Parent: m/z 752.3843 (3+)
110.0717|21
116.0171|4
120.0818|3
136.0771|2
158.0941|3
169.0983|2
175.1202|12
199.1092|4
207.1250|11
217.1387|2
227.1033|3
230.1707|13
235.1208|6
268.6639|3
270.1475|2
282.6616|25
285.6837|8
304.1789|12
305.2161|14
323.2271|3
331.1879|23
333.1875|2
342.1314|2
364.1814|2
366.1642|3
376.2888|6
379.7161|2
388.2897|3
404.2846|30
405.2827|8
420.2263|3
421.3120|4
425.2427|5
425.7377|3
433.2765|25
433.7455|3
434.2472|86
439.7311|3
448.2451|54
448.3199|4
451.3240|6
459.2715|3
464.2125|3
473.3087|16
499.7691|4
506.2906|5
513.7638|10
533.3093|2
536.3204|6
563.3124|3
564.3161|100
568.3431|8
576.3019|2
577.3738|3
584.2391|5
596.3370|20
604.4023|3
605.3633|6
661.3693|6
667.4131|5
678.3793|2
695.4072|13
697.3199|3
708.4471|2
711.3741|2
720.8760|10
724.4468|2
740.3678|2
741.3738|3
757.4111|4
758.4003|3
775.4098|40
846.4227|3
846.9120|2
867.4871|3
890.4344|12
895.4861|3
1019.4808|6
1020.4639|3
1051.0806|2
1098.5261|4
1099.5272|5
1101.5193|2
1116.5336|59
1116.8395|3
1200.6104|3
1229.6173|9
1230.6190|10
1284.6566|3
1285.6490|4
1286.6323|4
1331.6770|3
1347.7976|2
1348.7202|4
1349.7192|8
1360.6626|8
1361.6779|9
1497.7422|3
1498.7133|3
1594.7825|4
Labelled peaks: [(175.12, "y1 +R"), (333.19, "y3 +SA"), (420.23, "y4 +S"), (533.31, "y5 +L"), (775.41, "y8 +GAN"), (890.43, "y9 +D"), (1019.48, "y10 +E"), (1116.53, "y11 +P"), (1229.62, "y12 +L"), (1360.66, "y13 +M"), (1594.78, "y15 +PH"), (846.42, "y16++ +P"), (404.28, "b1 +(tmtpro)-V"), (564.32, "b2 +C(cam)"), (661.37, "b3 +P"), (895.49, "b5 +PH"), (448.25, "b5++"), (513.76, "b6++ +M"), (158.09, "y1-NH3"), (1098.53, "y11-H2O"), (740.37, "y14-H2O++"), (376.29, "a1"), (536.32, "a2"), (867.49, "a5"), (199.11, "internal PE-CO"), (207.13, "internal PH-CO"), (227.10, "internal PE"), (235.12, "internal PH"), (342.13, "internal PED"), (366.16, "internal PHM"), (576.30, "internal PPHML"), (110.07, "immonium H"), (305.22, "cleaved tag"), (1099.53, "y11-H2O isotope"), (1230.62, "y12 isotope")]
Best hit: (tmtpro)-VC(cam)PPHMLPEDGANLSSAR, very high, 99%
Modified residues: a TMTpro tag on the N-terminus and carbamidomethylation on C2
Precursor mass error: +6.7 ppm
Matched intensity: 51%
Bonds covered: 13 of 17
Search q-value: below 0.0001
Source protein: Mitochondrial fission factor (Mff, Q6PCP5)
Protein positions: 157-174
Observed mass: 2254.131 Da

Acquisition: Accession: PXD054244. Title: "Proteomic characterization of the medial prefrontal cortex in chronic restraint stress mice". The analysed material came from Mus musculus. The sample: material: medial prefrontal cortex. For digestion, trypsin was used. Tandem mass spectra were obtained on Orbitrap Fusion Lumos.